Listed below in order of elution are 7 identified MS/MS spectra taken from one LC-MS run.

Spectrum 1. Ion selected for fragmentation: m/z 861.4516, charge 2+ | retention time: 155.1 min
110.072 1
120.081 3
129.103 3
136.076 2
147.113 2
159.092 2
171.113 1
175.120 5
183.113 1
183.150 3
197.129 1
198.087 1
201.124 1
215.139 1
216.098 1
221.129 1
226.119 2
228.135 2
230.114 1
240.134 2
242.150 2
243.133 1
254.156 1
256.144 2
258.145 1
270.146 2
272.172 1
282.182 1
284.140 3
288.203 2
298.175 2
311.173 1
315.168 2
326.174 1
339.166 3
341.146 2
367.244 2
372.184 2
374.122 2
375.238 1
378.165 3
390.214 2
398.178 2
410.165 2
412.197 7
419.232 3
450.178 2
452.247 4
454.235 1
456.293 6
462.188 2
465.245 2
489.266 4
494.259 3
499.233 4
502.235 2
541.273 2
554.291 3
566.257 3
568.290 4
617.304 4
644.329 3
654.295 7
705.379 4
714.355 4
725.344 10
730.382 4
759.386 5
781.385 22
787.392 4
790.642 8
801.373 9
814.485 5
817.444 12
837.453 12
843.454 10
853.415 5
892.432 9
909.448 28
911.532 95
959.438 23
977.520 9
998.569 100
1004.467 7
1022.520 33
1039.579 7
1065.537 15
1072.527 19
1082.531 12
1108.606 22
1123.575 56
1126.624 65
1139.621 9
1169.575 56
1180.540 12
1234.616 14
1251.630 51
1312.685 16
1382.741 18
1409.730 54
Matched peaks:
- y1, 175.120
- y2, 288.203
- y3, 375.238
- y6, 781.385
- y7, 909.448
- y8, 1022.520
- y9, 1123.575
- y10, 1251.630
- b3, 228.135
- b4, 315.168
- b5, 372.184
- y7-NH3, 892.432
- y10-NH3, 1234.616
- y10-H2O++, 617.304
- a2, 129.103
- int. ASG-H2O, 198.087
- int. ASG, 216.098
- int. VAS-H2O, 240.134
- int. VAS, 258.145
- imm(W), 159.092
Top hit: GVASGVQTLQSW(diox)TSLR [good]
Theoretical neutral mass: 1720.8744 Da
Precursor error: +8.3 ppm
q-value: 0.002

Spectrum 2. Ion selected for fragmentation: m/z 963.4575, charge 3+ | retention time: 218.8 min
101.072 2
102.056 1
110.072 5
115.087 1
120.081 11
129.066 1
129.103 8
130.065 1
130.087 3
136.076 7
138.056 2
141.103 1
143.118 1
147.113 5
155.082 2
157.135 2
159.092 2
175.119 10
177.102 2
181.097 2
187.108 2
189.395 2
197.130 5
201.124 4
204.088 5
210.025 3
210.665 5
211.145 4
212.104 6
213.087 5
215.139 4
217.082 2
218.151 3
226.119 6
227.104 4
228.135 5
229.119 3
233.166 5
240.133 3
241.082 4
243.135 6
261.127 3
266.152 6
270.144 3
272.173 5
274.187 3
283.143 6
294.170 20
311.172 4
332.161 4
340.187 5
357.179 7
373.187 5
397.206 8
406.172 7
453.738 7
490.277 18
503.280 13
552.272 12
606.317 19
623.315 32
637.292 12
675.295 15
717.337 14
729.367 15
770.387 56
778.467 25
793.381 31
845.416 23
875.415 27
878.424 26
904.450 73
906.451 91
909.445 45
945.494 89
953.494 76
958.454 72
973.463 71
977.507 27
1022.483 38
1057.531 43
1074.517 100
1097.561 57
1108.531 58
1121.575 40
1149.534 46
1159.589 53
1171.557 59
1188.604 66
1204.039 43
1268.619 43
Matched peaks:
- y1, 147.113
- y5, 552.272
- y6, 623.315
- y7, 770.387
- y10, 1149.534
- y17++, 1022.483
- b4, 490.277
- b5++, 294.170
- b9, 973.463
- b10, 1074.517
- y1-H2O, 129.103
- y1-NH3, 130.087
- int. PGA, 226.119
- int. SGNF, 406.172
- imm(Q), 101.072
- imm(E), 102.056
- imm(H), 110.072
- imm(F), 120.081
- imm(Y), 136.076
Top hit: RYGLPGAEETLM(ox)QEFNQHFASGNFK isolated at M+1 [good]
Theoretical neutral mass: 2886.3395 Da
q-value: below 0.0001
Protein match: Clathrin heavy chain (BN1205_084360, B9PTE8)
Taxon: Toxoplasma gondii

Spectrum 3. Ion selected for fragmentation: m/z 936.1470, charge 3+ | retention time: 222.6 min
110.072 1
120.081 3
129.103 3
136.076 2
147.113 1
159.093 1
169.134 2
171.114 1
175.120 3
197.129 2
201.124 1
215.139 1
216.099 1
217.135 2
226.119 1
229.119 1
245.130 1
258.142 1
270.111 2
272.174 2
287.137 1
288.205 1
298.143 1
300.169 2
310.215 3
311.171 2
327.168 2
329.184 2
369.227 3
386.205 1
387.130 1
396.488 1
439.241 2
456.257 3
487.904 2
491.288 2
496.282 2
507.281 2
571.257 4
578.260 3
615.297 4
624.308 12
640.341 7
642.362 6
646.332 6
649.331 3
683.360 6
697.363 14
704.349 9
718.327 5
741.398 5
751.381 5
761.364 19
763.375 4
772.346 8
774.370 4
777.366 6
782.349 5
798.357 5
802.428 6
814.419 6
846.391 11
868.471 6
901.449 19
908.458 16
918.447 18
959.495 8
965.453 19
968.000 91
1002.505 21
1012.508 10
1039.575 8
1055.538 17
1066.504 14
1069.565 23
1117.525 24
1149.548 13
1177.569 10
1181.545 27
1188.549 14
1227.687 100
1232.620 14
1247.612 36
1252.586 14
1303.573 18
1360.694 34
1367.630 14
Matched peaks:
- y1, 175.120
- y6, 704.349
- y7, 761.364
- y9, 965.453
- y10, 1066.504
- y11, 1181.545
- y12, 1252.586
- y7-CH4SO, 697.363
- y10-CH4SO, 1002.505
- b7-NH3, 640.341
- b11-H2O, 1039.575
- imm(F), 120.081
Top hit: VISQAASVTSLPVLADADTGFGGPEM(ox)VR isolated at M+2 [good]
Theoretical neutral mass: 2803.4062 Da
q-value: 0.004

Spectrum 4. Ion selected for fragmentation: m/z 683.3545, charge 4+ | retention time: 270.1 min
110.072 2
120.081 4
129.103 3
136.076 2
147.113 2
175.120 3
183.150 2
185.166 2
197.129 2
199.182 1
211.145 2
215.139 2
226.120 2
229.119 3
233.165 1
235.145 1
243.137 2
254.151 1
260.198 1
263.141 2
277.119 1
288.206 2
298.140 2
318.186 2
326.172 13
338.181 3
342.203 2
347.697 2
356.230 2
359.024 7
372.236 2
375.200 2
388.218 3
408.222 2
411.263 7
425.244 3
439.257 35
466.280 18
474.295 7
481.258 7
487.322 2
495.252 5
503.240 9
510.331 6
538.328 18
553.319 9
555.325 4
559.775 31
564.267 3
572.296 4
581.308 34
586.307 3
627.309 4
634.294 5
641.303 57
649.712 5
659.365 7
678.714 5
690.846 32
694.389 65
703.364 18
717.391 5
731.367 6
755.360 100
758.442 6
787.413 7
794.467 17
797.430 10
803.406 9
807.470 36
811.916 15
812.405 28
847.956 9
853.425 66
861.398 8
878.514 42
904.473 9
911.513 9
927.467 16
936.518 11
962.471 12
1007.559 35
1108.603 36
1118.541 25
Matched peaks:
- y1, 175.120
- y2, 338.181
- y3, 466.280
- y4, 581.308
- y5, 694.389
- y5++, 347.697
- y6, 807.470
- y7, 878.514
- y8, 1007.559
- y9, 1108.603
- b10++, 495.252
- b11, 1118.541
- b11++, 559.775
- b12++, 641.303
- b13++, 690.846
- b14++, 755.360
- b15++, 811.916
- b18++, 962.471
- b16-H2O++, 853.425
- int. LT-H2O, 197.129
- int. LT, 215.139
- int. VE, 229.119
- int. YV-CO, 235.145
- int. EL, 243.137
- int. YV, 263.141
- int. VEL, 342.203
- imm(H), 110.072
- imm(F), 120.081
- imm(Y), 136.076
Top hit: LGGPHGVFSHEYVELTEAIIDKYR [firm]
Theoretical neutral mass: 2729.3813 Da
Precursor error: +2.8 ppm
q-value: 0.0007
Protein match: Pyrophosphate--fructose 6-phosphate 1-phosphotransferase (BN1205_067980, B9Q857)
Taxon: Toxoplasma gondii
Cleavage: one end was not made by the enzyme

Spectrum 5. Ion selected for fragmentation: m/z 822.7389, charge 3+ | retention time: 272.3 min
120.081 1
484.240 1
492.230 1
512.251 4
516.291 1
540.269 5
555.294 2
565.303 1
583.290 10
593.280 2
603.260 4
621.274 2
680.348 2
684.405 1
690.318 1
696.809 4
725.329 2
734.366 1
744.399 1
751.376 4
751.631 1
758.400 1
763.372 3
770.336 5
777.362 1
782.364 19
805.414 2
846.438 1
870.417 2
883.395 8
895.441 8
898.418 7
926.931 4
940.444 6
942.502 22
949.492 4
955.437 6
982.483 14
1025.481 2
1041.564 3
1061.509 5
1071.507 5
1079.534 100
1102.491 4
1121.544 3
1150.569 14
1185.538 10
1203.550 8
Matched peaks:
- y5, 565.303
- y6, 725.329
- y7, 782.364
- y8, 895.441
- y9, 982.483
- y10, 1079.534
- y10++, 540.269
- y11, 1150.569
- b5, 583.290
- b6, 680.348
- b7, 751.376
- b8, 898.418
- b9, 955.437
- b10, 1102.491
- b11, 1203.550
- y10-H2O, 1061.509
- b11-H2O, 1185.538
- a5, 555.294
- a8, 870.417
- int. PPW(diox)V, 512.251
- int. PAM(ox)GFT, 621.274
- imm(F), 120.081
Top hit: APPW(diox)VPAM(ox)GFTLAPSLGC(cam)FVGSR [good]
Theoretical neutral mass: 2465.1872 Da
Precursor error: +3.1 ppm
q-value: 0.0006
Protein match: Translocator protein (TSPO, P30536)
Taxon: Homo sapiens

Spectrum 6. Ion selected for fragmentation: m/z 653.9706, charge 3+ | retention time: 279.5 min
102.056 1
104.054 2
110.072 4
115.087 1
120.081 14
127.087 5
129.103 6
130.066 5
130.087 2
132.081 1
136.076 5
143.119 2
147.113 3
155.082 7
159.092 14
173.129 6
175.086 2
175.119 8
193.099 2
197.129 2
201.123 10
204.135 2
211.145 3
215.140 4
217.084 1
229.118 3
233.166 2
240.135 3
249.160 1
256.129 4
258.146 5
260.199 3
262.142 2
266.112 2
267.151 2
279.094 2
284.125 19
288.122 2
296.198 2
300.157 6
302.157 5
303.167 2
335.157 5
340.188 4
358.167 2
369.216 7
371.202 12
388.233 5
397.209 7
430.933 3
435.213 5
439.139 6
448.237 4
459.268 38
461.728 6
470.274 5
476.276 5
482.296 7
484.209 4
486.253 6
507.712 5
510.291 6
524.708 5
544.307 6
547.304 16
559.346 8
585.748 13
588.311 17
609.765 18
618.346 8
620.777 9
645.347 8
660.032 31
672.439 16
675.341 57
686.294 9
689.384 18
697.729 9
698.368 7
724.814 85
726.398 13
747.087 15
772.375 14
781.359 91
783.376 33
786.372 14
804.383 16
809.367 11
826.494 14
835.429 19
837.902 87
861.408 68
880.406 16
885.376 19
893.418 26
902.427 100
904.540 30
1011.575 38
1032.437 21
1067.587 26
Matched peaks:
- y1, 175.119
- y3, 388.233
- y4, 459.268
- y5, 588.311
- y6, 675.341
- y8, 885.376
- y9, 1032.437
- y10++, 609.765
- b2, 155.082
- b3, 284.125
- b4, 397.209
- b5, 510.291
- y3-NH3, 371.202
- y9-H2O++, 507.712
- b3-H2O, 266.112
- a2, 127.087
- a3, 256.129
- a4, 369.216
- a5, 482.296
- int. SEA, 288.122
- int. PEL, 340.188
- imm(E), 102.056
- imm(M), 104.054
- imm(F), 120.081
- imm(W), 159.092
Top hit: GPELLTMWFGESEANVR + an aluminium ion in place of three protons (+23.958 Da) (site open) [good]

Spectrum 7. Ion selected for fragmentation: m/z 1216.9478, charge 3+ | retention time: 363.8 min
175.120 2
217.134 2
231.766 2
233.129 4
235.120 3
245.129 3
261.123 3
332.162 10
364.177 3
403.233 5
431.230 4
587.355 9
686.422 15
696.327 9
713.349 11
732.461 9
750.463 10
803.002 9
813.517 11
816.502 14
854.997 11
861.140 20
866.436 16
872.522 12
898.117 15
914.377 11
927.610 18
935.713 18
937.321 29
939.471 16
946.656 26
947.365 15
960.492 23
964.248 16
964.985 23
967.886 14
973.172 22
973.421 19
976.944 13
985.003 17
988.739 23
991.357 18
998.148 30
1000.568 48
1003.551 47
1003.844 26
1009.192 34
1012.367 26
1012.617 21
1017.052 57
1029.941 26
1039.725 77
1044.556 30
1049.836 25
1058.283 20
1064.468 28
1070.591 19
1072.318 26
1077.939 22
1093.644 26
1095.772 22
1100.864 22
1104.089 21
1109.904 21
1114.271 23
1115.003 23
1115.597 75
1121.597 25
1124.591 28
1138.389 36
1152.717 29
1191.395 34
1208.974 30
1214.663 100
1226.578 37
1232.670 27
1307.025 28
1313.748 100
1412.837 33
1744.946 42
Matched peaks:
- y1, 175.120
- y5, 587.355
- y6, 686.422
- y8, 872.522
- y9, 1000.568
- y10, 1115.597
- y11, 1214.663
- y12, 1313.748
- y13, 1412.837
- b2, 235.120
- b6, 713.349
- b3-H2O, 364.177
- int. PFS, 332.162
- int. PYAV, 431.230
Top hit: HPFSPFPGGSSLSSSSTPFPYAVVVDQSVVEAVLR isolated at M+1 [good]
Theoretical neutral mass: 3646.8308 Da
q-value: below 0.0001

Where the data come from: Species listed for the study: Homo sapiens and Toxoplasma gondii RH. Conditions of this sample: strain: RH AP2XII-1 mAID / AP2XI-2 mAID; material: infected human foreskin fibroblast cells; genotype: AP2XII-1 and AP2XI-2 conditional double knockdown (auxin-inducible degron); treatment: indole-3-acetic acid (AP2 depletion); time: 48 h; medium: DMEM with 10% fetal bovine serum. The protease used was trypsin. The instrument in this experiment was Q Exactive HF.